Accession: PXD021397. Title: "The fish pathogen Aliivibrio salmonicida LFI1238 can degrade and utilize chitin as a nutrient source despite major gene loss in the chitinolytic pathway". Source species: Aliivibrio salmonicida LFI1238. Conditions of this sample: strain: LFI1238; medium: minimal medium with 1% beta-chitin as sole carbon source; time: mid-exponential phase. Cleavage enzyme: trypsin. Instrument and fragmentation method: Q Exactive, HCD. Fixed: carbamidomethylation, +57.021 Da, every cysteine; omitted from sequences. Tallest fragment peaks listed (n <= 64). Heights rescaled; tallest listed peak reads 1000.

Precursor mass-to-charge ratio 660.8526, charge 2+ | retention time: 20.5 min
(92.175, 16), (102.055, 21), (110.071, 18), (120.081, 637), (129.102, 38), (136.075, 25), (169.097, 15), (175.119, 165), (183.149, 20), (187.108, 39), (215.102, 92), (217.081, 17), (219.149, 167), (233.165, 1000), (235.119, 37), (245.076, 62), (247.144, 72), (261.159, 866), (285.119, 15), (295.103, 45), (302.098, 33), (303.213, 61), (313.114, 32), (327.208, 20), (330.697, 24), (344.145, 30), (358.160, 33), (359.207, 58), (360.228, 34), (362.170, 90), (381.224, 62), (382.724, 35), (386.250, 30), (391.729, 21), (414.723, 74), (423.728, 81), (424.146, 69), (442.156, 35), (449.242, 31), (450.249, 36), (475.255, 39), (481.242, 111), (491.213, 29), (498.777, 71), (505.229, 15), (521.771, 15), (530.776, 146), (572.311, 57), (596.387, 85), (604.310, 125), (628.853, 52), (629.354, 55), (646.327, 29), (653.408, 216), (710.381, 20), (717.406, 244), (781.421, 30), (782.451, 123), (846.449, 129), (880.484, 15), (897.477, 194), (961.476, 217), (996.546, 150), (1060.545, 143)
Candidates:
* IFVDEGPIM(ox)KR, 99%
Modified residues: oxidation on M9
Elemental formula: C59H97N15O17S
Precursor error: -0.1 ppm
Assignments:
(92.175, 16) "unknown", (102.055, 21) "imm. E", (110.071, 18) "unknown", (120.081, 637) "imm. F", (129.102, 38) "unknown", (136.075, 25) "unknown", (169.097, 15) "unknown", (175.119, 165) "y1", (183.149, 20) "unknown", (187.108, 39) "VD-CO internal", (215.102, 92) "VD internal", (217.081, 17) "DE-CO internal", (219.149, 167) "FV-CO internal", (233.165, 1000) "a2", (235.119, 37) "unknown", (245.076, 62) "DE internal", (247.144, 72) "FV internal", (261.159, 866) "b2", (285.119, 15) "unknown", (295.103, 45) "unknown", (302.098, 33) "DEG internal", (303.213, 61) "y2", (313.114, 32) "unknown", (327.208, 20) "y6-CH4SO²⁺", (330.697, 24) "y5²⁺", (344.145, 30) "VDE internal", (358.160, 33) "unknown", (359.207, 58) "y6²⁺", (360.228, 34) "b3", (362.170, 90) "FVD internal", (381.224, 62) "unknown", (382.724, 35) "unknown", (386.250, 30) "y3-CH4SO", (391.729, 21) "y7-CH4SO²⁺", (414.723, 74) "y7-H2O²⁺", (423.728, 81) "y7²⁺", (424.146, 69) "unknown", (442.156, 35) "unknown", (449.242, 31) "y8-CH4SO²⁺", (450.249, 36) "y3", (475.255, 39) "b4", (481.242, 111) "y8²⁺", (491.213, 29) "FVDE internal", (498.777, 71) "y9-CH4SO²⁺", (505.229, 15) "unknown", (521.771, 15) "y9-H2O²⁺", (530.776, 146) "y9²⁺", (572.311, 57) "unknown", (596.387, 85) "y5-CH4SO", (604.310, 125) "unknown", (628.853, 52) "precursor-CH4SO²⁺", (629.354, 55) "precursor-CH4SO²⁺+i", (646.327, 29) "unknown", (653.408, 216) "y6-CH4SO", (710.381, 20) "unknown", (717.406, 244) "y6", (781.421, 30) "unknown", (782.451, 123) "y7-CH4SO", (846.449, 129) "y7", (880.484, 15) "unknown", (897.477, 194) "y8-CH4SO", (961.476, 217) "y8", (996.546, 150) "y9-CH4SO", (1060.545, 143) "y9"